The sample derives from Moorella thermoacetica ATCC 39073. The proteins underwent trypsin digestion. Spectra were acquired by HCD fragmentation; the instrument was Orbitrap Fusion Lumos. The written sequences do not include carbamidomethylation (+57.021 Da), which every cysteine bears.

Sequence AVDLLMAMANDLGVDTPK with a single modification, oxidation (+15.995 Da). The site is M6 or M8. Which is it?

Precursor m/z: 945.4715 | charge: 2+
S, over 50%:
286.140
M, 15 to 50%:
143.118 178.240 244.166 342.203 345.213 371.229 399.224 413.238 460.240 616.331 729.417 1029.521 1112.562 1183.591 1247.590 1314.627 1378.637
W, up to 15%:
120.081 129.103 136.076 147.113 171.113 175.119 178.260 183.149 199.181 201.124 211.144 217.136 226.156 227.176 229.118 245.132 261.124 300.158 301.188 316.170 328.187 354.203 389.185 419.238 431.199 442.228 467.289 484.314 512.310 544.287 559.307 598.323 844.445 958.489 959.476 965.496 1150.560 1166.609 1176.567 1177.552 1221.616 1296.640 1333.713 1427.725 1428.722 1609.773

Assigned site M8: AVDLLMAM[Oxidation]ANDLGVDTPK. It is M8, and not M6, that fits y11 at 1176.567 and y12 at 1247.590.

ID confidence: near certain, 99%
Peak identities:
147.113	y1
244.166	y2
345.213	y3
460.240	y4
559.307	y5
616.331	y6
729.417	y7
844.445	y8
958.489	y9
1029.521	y10
1176.567	y11
1247.590	y12
1378.637	y13
171.113	b2
286.140	b3
399.224	b4
512.310	b5
129.103	y1-H2O
226.156	y2-H2O
328.187	y3-NH3
442.228	y4-H2O
598.323	y6-H2O
1112.562	y11-CH4SO
1183.591	y12-CH4SO
1427.725	y14-CH4SO
143.118	a2
371.229	a4
484.314	a5
199.181	LL-CO internal
201.124	DL-CO internal
217.136	LM-CO internal
227.176	LL internal
229.118	DL internal
245.132	LM internal
316.170	LMA internal
342.203	DLL internal
1428.722	y14-CH4SO iso1